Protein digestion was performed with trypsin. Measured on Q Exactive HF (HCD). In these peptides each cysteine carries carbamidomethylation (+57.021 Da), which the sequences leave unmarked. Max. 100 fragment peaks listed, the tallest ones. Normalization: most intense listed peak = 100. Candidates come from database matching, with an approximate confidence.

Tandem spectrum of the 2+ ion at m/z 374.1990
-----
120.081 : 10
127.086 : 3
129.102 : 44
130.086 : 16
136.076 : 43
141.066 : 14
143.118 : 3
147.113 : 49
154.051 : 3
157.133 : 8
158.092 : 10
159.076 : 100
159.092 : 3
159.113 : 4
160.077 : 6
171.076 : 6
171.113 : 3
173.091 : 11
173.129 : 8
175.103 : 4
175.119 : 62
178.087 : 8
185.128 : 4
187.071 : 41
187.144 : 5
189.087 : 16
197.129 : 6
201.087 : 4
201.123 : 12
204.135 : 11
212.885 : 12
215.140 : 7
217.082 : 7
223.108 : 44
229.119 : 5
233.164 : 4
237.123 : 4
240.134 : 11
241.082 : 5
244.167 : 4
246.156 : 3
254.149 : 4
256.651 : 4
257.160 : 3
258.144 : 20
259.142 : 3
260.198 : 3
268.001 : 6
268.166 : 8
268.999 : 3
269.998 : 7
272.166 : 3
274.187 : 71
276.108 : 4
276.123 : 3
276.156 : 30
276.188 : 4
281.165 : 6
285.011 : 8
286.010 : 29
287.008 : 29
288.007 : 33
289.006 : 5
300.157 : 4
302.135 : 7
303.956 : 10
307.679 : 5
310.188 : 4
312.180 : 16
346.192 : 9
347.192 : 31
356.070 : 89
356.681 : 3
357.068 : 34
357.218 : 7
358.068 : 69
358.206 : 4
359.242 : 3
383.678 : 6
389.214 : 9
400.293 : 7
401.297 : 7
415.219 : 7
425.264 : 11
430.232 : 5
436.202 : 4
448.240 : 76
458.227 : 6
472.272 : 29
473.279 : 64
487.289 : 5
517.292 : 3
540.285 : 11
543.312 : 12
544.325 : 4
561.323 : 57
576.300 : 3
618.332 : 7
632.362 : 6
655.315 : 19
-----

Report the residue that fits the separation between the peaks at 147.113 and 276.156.
The residue matching the gap of 129.043 is glutamate (E), residue mass 129.043.

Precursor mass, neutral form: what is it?
Taking the proton mass 1.00728 off the m/z and then multiplying by 2 gives 746.383 Da.

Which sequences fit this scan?
DALTAEK
Confidence in the match: 0.99

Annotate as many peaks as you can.
129.102 y1-H2O; 130.086 y1-NH3; 147.113 y1; 159.076 a2; 187.071 b2; 258.144 y2-H2O; 276.156 y2; 281.165 y5^2+; 300.157 b3; 302.135 TAE internal; 307.679 y6-H2O^2+; 347.192 y3; 415.219 LTAE internal; 430.232 y4-H2O; 448.240 y4; 543.312 y5-H2O; 561.323 y5; 632.362 y6

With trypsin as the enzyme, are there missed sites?
No.

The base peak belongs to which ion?
The peak at m/z 159.076 is a2: the first 2 residues (DA), charge 1+, minus CO.